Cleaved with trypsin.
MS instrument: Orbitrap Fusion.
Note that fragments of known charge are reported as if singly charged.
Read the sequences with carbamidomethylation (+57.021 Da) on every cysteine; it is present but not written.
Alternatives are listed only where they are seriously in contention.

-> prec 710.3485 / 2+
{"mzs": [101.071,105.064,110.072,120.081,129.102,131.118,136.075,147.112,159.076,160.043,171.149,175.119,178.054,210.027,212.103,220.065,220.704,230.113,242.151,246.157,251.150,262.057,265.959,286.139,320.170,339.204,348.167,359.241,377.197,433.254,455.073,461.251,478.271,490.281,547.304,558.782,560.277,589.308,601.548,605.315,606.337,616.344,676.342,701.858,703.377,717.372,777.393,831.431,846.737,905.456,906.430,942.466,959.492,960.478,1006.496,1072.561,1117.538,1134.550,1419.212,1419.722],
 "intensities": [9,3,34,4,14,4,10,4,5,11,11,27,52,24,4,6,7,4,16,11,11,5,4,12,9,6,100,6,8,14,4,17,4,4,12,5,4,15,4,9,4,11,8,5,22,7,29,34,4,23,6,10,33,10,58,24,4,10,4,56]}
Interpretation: GDIQTQTEAVMAR
How sure: high
Mods: none
Chemical formula: C57H98N18O22S
Calculated mass: 1418.6824 Da
Mass error: +0.0 ppm
Explained intensity: 25%
Cleavages seen: 9 of 12
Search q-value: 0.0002
Order taken from the database: G1-I3, A9-V10
Fragment matches: 175.12 (y1), 246.16 (y2), 377.20 (y3), 547.30 (y5), 676.34 (y6), 777.39 (y7), 905.46 (y8), 1006.50 (y9), 1134.55 (y10), 286.14 (b3), 1117.54 (y10-NH3), 558.78 (y10-H2O++), 101.07 (immonium Q)